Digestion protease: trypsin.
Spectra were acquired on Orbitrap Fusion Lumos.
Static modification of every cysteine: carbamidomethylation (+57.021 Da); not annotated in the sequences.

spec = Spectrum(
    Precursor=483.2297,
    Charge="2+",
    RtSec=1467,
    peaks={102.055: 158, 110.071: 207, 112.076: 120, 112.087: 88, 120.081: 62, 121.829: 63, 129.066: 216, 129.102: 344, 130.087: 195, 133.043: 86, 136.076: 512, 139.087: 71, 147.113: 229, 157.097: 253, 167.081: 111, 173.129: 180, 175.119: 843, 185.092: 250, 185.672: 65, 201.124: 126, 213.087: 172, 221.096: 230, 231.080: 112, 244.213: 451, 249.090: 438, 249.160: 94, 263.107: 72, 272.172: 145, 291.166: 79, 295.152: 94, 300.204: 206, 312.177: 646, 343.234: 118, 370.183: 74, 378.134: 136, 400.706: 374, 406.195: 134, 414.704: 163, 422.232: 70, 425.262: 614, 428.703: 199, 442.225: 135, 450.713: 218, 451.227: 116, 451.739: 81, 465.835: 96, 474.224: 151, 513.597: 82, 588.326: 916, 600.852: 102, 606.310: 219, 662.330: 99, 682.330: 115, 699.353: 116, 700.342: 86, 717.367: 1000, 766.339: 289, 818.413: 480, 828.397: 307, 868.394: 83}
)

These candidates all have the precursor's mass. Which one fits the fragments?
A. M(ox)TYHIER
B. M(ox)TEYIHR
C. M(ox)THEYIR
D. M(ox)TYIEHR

Chosen: B (M(ox)TEYIHR). Totals of matched b and y ions: 4 for A, 8 for B, 4 for C and 5 for D.

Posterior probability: 0.99
Ions assigned:
imm. E: 102.06
imm. H: 110.07
imm. R-17: 112.09
imm. Y: 136.08
y1: 175.12
b2-64: 185.09
a2: 221.10
b2-18: 231.08
b2: 249.09
y2-17: 295.15
y2: 312.18
b3: 378.13
y6-18^2: 400.71
int. EYI: 406.20
y3: 425.26
precursor-64^2: 451.23
precursor-18^2: 474.22
y4: 588.33
y5-18: 699.35
y5-17: 700.34
y5: 717.37
y6: 818.41